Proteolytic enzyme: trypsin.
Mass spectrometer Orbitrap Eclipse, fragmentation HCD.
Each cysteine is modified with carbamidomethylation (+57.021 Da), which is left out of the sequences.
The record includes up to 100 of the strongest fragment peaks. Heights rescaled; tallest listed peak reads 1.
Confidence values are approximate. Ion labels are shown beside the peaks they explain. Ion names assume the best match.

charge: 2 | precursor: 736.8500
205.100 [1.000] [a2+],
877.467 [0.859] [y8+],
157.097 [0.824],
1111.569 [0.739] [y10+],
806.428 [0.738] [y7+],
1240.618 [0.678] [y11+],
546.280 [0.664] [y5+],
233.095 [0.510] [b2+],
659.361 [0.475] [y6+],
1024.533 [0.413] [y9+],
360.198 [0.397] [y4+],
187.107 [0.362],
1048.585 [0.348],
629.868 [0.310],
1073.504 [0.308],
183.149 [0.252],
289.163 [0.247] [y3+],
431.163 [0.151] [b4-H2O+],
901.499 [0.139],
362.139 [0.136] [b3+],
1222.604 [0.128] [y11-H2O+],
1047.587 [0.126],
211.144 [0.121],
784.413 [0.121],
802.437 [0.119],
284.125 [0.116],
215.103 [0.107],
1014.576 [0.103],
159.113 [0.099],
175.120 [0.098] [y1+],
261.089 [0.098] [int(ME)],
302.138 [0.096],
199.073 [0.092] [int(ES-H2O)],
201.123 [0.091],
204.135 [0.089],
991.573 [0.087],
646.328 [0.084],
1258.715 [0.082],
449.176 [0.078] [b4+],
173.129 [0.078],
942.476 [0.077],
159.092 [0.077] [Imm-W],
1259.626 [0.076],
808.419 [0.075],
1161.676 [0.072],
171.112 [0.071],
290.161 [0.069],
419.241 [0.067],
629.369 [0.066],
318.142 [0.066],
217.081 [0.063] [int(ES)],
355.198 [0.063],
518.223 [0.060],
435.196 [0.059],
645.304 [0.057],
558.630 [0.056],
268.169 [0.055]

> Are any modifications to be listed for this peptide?
No modification to report.

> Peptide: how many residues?
Number of residues: 13.

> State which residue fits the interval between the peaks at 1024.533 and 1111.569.
The two peaks differ by 87.036; this matches serine (S), residue mass 87.032.

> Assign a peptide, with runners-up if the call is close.
TMESFAFLWAGGR, very strong

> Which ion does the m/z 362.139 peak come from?
m/z 362.139, ion b3+, the first 3 residues (TME), charge 1+.

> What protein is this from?
Heterogeneous nuclear ribonucleoprotein U (Hnrnpu, A0A8C2MT42), residues 303 to 315.

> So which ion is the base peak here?
The peak at m/z 205.100 is the ion a2+, which here means the first 2 residues (TM), charge 1+, minus CO.

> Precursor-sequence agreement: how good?
From the calculated m/z, 736.8532, an error of -4.3 ppm follows.